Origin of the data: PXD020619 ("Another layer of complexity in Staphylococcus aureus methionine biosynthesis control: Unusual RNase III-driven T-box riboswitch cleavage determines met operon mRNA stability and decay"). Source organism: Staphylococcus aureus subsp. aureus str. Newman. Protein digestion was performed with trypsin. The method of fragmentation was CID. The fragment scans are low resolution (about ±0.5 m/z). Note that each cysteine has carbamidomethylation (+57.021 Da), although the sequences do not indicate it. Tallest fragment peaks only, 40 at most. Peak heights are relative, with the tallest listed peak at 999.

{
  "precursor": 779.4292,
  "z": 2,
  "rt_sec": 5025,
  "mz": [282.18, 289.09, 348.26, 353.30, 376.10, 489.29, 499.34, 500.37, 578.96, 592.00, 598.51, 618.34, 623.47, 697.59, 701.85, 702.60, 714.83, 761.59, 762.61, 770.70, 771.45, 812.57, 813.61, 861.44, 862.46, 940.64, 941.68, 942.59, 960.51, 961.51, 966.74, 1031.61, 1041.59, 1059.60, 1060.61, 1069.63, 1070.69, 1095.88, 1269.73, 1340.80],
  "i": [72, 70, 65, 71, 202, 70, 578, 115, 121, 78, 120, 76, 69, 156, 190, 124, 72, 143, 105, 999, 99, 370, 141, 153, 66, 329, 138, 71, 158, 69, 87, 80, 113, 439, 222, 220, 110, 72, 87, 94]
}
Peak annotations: a3 (348.26) | b3 (376.10) | b4 (489.29) | y5 (499.34) | y5 isotope (500.37) | b10^2 (578.96) | y11^2 (592.00) | y6 (598.51) | b5 (618.34) | y7 (697.59) | y13^2 (701.85) | precursor-18^2 (770.70) | y8 (812.57) | y8 isotope (813.61) | b7 (861.44) | b7 isotope (862.46) | y9 (940.64) | y9 isotope (941.68) | b8 (960.51) | b8 isotope (961.51) | a9 (1031.61) | b9-18 (1041.59) | b9 (1059.60) | b9 isotope (1060.61) | y10 (1069.63) | y10 isotope (1070.69) | b11 (1269.73) | b12 (1340.80)
Best candidate: [+26.0157]-EGYLEKDVVPIAAK (probable, 85%); or something unlisted (unlikely, 15%)
Modifications: an acetaldehyde adduct on the N-terminus
Theoretical neutral mass: 1556.8450 Da
Precursor error: -0.7 ppm
Explained intensity: 84%
Bonds covered: 11 of 13
Protein match: DUF2188 domain-containing protein (NWMN_2406, A0A0H3KIU5)
Residues: 57-70
Species: Staphylococcus aureus
Measured neutral mass: 1556.844 Da